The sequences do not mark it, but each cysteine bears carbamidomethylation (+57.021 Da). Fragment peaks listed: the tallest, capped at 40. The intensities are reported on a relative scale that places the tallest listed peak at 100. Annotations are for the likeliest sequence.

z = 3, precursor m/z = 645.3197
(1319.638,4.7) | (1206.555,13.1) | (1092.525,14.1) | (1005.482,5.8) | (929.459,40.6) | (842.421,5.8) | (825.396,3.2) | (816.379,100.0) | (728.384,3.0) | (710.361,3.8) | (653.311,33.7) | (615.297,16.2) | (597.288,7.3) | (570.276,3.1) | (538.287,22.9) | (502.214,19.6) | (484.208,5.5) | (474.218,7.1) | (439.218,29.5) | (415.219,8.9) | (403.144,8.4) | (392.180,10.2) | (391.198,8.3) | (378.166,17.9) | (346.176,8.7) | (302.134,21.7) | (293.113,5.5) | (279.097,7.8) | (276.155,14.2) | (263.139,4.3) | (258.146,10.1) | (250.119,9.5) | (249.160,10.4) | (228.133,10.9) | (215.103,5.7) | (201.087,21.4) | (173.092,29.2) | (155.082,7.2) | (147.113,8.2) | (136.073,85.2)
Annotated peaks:
m/z 147.113: y1+ +K
m/z 276.155: y2+ +E
m/z 439.218: y3+ +Y
m/z 538.287: y4+ +V
m/z 653.311: y5+ +D
m/z 816.379: y6+ +Y
m/z 929.459: y7+ +L
m/z 1092.525: y8+ +Y
m/z 1206.555: y9+ +N
m/z 1319.638: y10+ +L
m/z 201.087: b2+ +AE
m/z 403.144: b4+ +SD
m/z 502.214: b5+ +V
m/z 615.297: b6+ +I
m/z 728.384: b7+ +L
m/z 842.421: b8+ +N
m/z 1005.482: b9+ +Y
m/z 258.146: y2-H2O+
m/z 484.208: b5-H2O+
m/z 597.288: b6-H2O+
m/z 710.361: b7-H2O+
m/z 825.396: b8-NH3+
m/z 173.092: a2+
m/z 474.218: a5+
m/z 215.103: int(DV)
m/z 228.133: int(LN)
m/z 263.139: int(VY)
m/z 279.097: int(YD)
m/z 293.113: int(YE)
m/z 302.134: int(SDV)
m/z 378.166: int(YDV)
m/z 391.198: int(LNY)
m/z 392.180: int(LYD)
m/z 415.219: int(SDVI)
m/z 136.073: Imm-Y
Shortlist:
1. AESDVILNYLYDVYEK [secure, 99%]
Calculated monoisotopic mass: 1932.9357 Da; Precursor error: +0.8 ppm; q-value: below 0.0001; From protein: TauD/TfdA-like domain-containing protein (SMACR_12729, A0A8S8ZL79); Position in protein: 293-308; Protein's organism: Sordaria macrospora; Measured neutral mass: 1932.937 Da; Stretches of unproven order: A1-E2, S3-D4

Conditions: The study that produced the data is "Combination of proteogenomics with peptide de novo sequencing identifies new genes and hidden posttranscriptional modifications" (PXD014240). Origin (species): Sordaria macrospora. Sample details: strain: R19027 (wild type); genotype: wild type; genome: PRJNA391581; material: mycelium; time: 7 days; medium: BMM liquid medium; method: trypsin digestion, pH 8. The digest was prepared with trypsin.